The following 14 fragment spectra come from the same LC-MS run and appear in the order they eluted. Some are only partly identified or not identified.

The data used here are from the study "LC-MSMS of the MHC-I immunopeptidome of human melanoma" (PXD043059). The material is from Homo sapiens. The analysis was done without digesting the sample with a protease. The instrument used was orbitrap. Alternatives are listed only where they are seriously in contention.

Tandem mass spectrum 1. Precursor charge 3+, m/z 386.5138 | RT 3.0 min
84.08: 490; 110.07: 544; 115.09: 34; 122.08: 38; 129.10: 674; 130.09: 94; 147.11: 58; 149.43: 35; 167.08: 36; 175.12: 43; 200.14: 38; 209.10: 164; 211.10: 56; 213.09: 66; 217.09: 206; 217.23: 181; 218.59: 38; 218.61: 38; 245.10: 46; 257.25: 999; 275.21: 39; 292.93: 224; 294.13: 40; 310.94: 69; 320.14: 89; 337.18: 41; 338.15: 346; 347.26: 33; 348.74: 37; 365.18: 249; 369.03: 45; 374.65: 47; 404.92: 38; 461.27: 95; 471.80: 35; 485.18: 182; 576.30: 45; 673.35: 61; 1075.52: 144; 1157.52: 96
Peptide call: HAEM[Oxidation]PDDAKK (99%)
Elemental formula: C47H76N14O18S
Theoretical neutral mass: 1156.5183 Da
Cleavages seen: 7 of 9
Species: Homo sapiens
Order taken from the database: H1-A2, D7-A8
Interpreted peaks: y1-H2O at 129.10, immonium H at 110.07, immonium K-NH3 at 84.08, b3 at 338.15, precursor-CH4SO³⁺ at 365.18, b4 at 485.18, b2 at 209.10, precursor at 1157.52, y4 at 461.27, y1-NH3 at 130.09, b3-H2O at 320.14, y6 at 673.35, y1 at 147.11, y5 at 576.30, y6²⁺ at 337.18, y2 at 275.21

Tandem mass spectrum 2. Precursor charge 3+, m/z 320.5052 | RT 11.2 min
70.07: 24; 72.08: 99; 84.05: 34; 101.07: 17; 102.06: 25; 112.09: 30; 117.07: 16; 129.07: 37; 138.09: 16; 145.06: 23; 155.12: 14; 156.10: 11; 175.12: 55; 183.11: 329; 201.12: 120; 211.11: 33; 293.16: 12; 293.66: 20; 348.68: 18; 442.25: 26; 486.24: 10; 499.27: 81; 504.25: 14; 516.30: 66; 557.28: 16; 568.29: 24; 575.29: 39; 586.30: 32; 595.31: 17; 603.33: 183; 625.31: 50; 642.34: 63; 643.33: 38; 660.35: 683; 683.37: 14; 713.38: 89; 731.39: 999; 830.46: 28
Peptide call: EVAGSGGARR (99%)
Elemental formula: C37H66N16O14
Theoretical neutral mass: 958.4944 Da
Cleavages seen: 6 of 9
Species: Homo sapiens
Order taken from the database: G6-R9
Interpreted peaks: y8 at 731.39, y7 at 660.35, y6 at 603.33, a2 at 201.12, immonium V at 72.08, y8-H2O at 713.38, y5-NH3 at 499.27, y5 at 516.30, y7-H2O at 642.34, y1 at 175.12, y7-NH3 at 643.33, int AG at 129.07, immonium E-H2O at 84.05, b2-H2O at 211.11, y6-NH3 at 586.30, immonium R-NH3 at 112.09, y9 at 830.46, y4-NH3 at 442.25, a1 at 102.06, int GS at 145.06, y6-NH3²⁺ at 293.66, int AG-CO at 101.07, int GS-CO at 117.07, y6-H2O²⁺ at 293.16

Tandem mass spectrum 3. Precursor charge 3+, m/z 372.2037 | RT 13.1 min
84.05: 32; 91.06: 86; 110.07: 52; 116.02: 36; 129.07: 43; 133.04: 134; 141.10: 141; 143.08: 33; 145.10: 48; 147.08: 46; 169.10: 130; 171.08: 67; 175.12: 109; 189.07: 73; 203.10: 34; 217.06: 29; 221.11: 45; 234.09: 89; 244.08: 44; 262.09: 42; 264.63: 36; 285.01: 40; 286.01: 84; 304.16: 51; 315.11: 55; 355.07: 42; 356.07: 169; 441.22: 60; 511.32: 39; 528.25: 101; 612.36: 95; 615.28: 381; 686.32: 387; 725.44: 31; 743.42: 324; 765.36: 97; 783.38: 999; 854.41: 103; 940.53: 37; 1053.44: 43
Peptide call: SSTNLTAHKR (90%)
Elemental formula: C45H79N17O16
Theoretical neutral mass: 1113.5891 Da
Cleavages seen: 5 of 9
Species: Homo sapiens
Order taken from the database: T3-N4, A7-K9
Interpreted peaks: y1 at 175.12, y5 at 612.36, immonium H at 110.07, a2 at 147.08, y4 at 511.32, y8 at 940.53, y6 at 725.44

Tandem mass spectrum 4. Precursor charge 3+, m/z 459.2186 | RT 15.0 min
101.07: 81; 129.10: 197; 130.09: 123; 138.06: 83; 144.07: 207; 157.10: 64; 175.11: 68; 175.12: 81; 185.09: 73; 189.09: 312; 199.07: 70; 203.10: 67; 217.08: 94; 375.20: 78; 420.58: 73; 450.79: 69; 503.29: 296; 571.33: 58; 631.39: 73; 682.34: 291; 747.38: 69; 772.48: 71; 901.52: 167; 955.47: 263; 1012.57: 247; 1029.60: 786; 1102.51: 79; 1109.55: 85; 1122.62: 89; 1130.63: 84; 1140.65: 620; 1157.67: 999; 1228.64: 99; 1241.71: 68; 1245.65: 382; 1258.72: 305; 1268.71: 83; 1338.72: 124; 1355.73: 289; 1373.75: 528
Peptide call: TTAM[Oxidation]SSVGANHQR (90%)
Elemental formula: C53H90N20O21S
Theoretical neutral mass: 1374.6310 Da
Cleavages seen: 4 of 12
Species: Homo sapiens
Order taken from the database: S5-V7, G8-R13
Interpreted peaks: y6 at 682.34, y9 at 955.47, y11-CH4SO at 1109.55, immonium Q at 101.07, y10 at 1102.51, b2-H2O at 185.09, a2 at 175.11, b2 at 203.10

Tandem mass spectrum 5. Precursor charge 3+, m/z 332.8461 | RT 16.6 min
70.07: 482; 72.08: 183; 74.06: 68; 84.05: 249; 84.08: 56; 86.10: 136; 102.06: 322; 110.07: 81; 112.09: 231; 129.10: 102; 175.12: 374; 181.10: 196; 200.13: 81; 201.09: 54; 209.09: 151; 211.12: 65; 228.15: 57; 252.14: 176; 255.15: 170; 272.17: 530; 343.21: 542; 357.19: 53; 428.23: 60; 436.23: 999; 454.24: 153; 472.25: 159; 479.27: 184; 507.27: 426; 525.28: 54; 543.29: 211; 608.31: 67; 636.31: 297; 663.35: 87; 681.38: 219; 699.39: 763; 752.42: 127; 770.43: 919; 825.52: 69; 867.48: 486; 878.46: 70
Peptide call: EPARAEAPR (99%)
Elemental formula: C41H69N15O14
Theoretical neutral mass: 995.5148 Da
Cleavages seen: 8 of 8
Species: Homo sapiens
Order taken from the database: none
Interpreted peaks: b4-H2O at 436.23, y7 at 770.43, y6 at 699.39, y3 at 343.21, y2 at 272.17, y8 at 867.48, immonium P at 70.07, b5-H2O at 507.27, y1 at 175.12, a1 at 102.06, b6-H2O at 636.31, immonium E-H2O at 84.05, immonium R-NH3 at 112.09, y6-H2O at 681.38, y5 at 543.29, y2-NH3 at 255.15, y4 at 472.25, b4 at 454.24, b2-H2O at 209.09, y7-H2O at 752.42, int ARAE at 428.23, int AR at 228.15, int AE at 201.09, b5 at 525.28, int RAE at 357.19

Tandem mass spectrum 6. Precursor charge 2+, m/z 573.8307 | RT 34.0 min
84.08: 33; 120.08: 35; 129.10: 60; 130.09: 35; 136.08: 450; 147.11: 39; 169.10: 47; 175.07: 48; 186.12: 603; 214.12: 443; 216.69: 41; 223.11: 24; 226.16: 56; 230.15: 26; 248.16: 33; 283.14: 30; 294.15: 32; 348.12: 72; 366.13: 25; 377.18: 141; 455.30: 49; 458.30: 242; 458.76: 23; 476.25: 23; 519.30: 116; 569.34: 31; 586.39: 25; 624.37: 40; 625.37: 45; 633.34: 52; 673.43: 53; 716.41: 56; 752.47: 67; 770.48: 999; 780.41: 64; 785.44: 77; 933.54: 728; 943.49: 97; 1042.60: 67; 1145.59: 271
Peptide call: NVYPSKPLTK (99%)
Elemental formula: C53H87N13O15
Theoretical neutral mass: 1145.6445 Da
Cleavages seen: 7 of 9
Species: Homo sapiens
Order taken from the database: N1-V2, P7-L8
Interpreted peaks: y7 at 770.48, y8 at 933.54, a2 at 186.12, immonium Y at 136.08, b2 at 214.12, y4 at 458.30, b3 at 377.18, y7-H2O at 752.47, y1-H2O at 129.10, int KP at 226.16, y6 at 673.43, int PSKPLT at 624.37, y1 at 147.11, y1-NH3 at 130.09, immonium K-NH3 at 84.08, y2 at 248.16, y2-H2O at 230.15, y5 at 586.39, y8-NH3²⁺ at 458.76, int YPSK at 476.25
Looks chimeric with: DSYFNPKM[Oxidation]K, 2+, precursor 573.27. Ions: y2 at 294.15, b3 at 366.13, y4 at 519.30, y5 at 633.34, y6 at 780.41

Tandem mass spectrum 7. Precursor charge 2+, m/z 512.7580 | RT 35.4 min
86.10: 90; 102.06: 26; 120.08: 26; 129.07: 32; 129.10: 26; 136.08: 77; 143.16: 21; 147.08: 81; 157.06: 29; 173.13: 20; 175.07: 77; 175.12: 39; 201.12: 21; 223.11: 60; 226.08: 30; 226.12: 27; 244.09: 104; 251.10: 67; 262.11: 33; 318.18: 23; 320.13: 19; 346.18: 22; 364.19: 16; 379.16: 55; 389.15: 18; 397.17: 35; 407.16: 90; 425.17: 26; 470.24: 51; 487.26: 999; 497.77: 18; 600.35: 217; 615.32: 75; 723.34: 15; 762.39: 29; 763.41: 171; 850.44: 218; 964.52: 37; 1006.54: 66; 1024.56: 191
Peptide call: SSSYIPQSR (99%)
Elemental formula: C43H69N13O16
Theoretical neutral mass: 1023.4985 Da
Cleavages seen: 5 of 8
Species: Homo sapiens
Order taken from the database: P6-S8
Interpreted peaks: y4 at 487.26, y7 at 850.44, y5 at 600.35, y6 at 763.41, b3-H2O at 244.09, immonium L/I at 86.10, b4-H2O at 407.16, a2 at 147.08, b2 at 175.07, immonium Y at 136.08, int SY at 251.10, int SY-CO at 223.11, y4-NH3 at 470.24, y1 at 175.12, a4 at 397.17, b3 at 262.11, b2-H2O at 157.06, int PQ at 226.12, b4 at 425.17, int SYI-H2O at 346.18, int SYI at 364.19

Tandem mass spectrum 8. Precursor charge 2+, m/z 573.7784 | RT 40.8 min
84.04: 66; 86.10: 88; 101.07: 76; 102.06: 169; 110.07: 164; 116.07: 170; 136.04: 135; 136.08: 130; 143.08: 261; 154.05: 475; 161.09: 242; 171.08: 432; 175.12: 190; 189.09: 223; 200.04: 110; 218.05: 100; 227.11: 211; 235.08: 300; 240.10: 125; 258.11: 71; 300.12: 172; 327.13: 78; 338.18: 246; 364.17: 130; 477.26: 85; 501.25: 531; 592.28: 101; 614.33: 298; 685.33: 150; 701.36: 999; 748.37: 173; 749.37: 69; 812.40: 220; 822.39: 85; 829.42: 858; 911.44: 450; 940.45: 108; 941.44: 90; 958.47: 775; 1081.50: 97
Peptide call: STEQSLYYR (99%)
Elemental formula: C50H75N13O18
Theoretical neutral mass: 1145.5353 Da
Cleavages seen: 7 of 8
Species: Homo sapiens
Order taken from the database: S1-T2
Interpreted peaks: y5 at 701.36, y6 at 829.42, y7 at 958.47, y3 at 501.25, b2-H2O at 171.08, y4 at 614.33, y2 at 338.18, a2 at 161.09, b2 at 189.09, y6-NH3 at 812.40, y1 at 175.12, b3-H2O at 300.12, immonium E at 102.06, immonium Y at 136.08, int EQ-H2O at 240.10, y7-H2O at 940.45, y7-NH3 at 941.44, immonium L/I at 86.10, int YY at 327.13, immonium Q at 101.07, int EQ at 258.11, immonium E-H2O at 84.04

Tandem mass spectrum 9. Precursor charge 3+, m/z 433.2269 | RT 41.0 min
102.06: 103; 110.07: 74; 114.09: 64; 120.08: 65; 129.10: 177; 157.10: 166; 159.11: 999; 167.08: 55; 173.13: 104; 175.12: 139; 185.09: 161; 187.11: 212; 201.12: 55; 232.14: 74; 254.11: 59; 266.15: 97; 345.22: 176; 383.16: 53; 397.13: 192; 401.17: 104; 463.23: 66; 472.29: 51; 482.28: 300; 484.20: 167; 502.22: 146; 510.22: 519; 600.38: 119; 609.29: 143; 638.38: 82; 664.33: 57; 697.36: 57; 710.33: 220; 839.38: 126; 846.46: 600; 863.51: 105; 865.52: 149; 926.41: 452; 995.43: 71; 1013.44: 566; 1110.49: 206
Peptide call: ETIHLTEEPTK (50%) / NWAARQPEPTK (10%)
More than one peptide fits the precursor and some of the fragments.
Interpreted peaks for the leading candidate: y1-H2O at 129.10, a1 at 102.06, immonium H at 110.07, b4-H2O at 463.23

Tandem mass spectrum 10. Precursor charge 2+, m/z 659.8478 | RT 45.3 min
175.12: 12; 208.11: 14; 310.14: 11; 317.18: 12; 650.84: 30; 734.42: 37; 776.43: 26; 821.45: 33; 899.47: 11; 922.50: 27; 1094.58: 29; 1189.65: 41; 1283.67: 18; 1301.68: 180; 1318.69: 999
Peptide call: EAWRSGLVSTGR (90%)
Elemental formula: C56H91N19O18
Theoretical neutral mass: 1317.6789 Da
Cleavages seen: 4 of 11
Species: Homo sapiens
Order taken from the database: A2-R4, S5-V8, S9-G11
Interpreted peaks: precursor at 1318.69, y11 at 1189.65, precursor-H2O²⁺ at 650.84, y8 at 776.43, y1 at 175.12, b8 at 899.47

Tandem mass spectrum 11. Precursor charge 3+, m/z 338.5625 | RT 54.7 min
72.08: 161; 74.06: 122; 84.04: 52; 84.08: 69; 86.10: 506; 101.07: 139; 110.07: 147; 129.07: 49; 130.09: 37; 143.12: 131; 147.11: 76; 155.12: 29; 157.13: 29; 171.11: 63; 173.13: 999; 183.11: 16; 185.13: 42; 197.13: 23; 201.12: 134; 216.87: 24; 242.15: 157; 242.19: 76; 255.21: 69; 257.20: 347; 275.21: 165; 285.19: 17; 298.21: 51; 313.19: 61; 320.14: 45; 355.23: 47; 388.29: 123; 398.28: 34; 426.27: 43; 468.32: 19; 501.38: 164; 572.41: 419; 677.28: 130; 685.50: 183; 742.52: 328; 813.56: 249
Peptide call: TVAGLALIKK (99%)
Elemental formula: C47H88N12O12
Theoretical neutral mass: 1012.6645 Da
Cleavages seen: 8 of 9
Species: Homo sapiens
Order taken from the database: T1-V2
Interpreted peaks: a2 at 173.13, immonium L/I at 86.10, y5 at 572.41, y2-H2O at 257.20, y7 at 742.52, y8 at 813.56, y6 at 685.50, y2 at 275.21, y4 at 501.38, immonium V at 72.08, int AGL at 242.15, int AG-CO at 101.07, b2 at 201.12, int VA-CO at 143.12, y3 at 388.29, y1²⁺ at 74.06, int IK at 242.19, y1 at 147.11, immonium K-NH3 at 84.08, int VA at 171.11, int AGLA at 313.19, int LAL at 298.21, int AG at 129.07, int GLAL at 355.23, int LA at 185.13, y1-NH3 at 130.09, int LA-CO at 157.13, b2-H2O at 183.11

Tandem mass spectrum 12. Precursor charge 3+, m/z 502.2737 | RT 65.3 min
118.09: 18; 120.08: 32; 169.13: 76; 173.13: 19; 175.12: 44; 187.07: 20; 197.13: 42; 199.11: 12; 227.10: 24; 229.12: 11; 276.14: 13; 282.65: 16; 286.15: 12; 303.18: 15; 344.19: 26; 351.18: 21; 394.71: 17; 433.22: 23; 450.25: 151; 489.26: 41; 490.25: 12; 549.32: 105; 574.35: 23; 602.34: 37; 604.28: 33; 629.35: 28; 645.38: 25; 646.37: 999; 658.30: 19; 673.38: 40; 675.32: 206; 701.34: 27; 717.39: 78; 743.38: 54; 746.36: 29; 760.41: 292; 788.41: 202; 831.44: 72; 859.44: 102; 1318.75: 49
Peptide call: ADFRGQLAPVFQR (99%)
Elemental formula: C68H105N21O18
Theoretical neutral mass: 1503.7946 Da
Cleavages seen: 9 of 12
Species: Homo sapiens
Order taken from the database: F3-Q6
Interpreted peaks: y5 at 646.37, a7 at 760.41, b6 at 675.32, b7 at 788.41, y3 at 450.25, y4 at 549.32, b8 at 859.44, y12²⁺ at 717.39, int PV-CO at 169.13, a8 at 831.44, y11 at 1318.75, y1 at 175.12, int PV at 197.13, int FRGQ at 489.26, immonium F at 120.08, y5-NH3 at 629.35, y3-NH3 at 433.22, b2 at 187.07, b6-NH3 at 658.30, b7²⁺ at 394.71, y2 at 303.18, int FQ at 276.14, y2-NH3 at 286.15

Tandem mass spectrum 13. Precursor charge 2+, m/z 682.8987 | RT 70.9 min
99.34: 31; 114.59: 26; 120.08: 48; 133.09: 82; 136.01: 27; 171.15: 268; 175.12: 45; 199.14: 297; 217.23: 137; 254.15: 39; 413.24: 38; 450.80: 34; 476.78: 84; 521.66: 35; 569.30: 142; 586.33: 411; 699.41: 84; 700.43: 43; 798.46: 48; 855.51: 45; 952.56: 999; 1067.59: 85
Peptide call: VVVDPGVIPINSR (99%)
Elemental formula: C61H105N17O18
Theoretical neutral mass: 1363.7823 Da
Cleavages seen: 7 of 12
Species: Homo sapiens
Order taken from the database: G6-V7, P9-S12
Interpreted peaks: y9 at 952.56, y5 at 586.33, b2 at 199.14, a2 at 171.15, y5-NH3 at 569.30, y10 at 1067.59, y6 at 699.41, y9²⁺ at 476.78, y8 at 855.51, y1 at 175.12, int PGV at 254.15, b4 at 413.24

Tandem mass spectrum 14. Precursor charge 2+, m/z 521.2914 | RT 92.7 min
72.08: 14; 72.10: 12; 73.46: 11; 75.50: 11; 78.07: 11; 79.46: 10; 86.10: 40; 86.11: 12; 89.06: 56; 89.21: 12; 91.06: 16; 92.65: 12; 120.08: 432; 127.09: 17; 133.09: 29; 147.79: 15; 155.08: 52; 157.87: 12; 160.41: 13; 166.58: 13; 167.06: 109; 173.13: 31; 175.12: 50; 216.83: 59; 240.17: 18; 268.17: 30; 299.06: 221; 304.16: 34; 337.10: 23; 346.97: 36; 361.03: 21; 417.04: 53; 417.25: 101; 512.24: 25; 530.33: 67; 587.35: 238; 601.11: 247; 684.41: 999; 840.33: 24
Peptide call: [Gln->pyro-Glu]-QVFPGLLER (99%)
Elemental formula: C49H76N12O13
Theoretical neutral mass: 1040.5655 Da
Cleavages seen: 6 of 8
Species: Homo sapiens
Order taken from the database: Q1-F3
Interpreted peaks: y6 at 684.41, immonium F at 120.08, y5 at 587.35, y3 at 417.25, y4 at 530.33, int PG at 155.08, y1 at 175.12, immonium L/I at 86.10, y2 at 304.16, int PGL at 268.17, int PG-CO at 127.09, immonium V at 72.08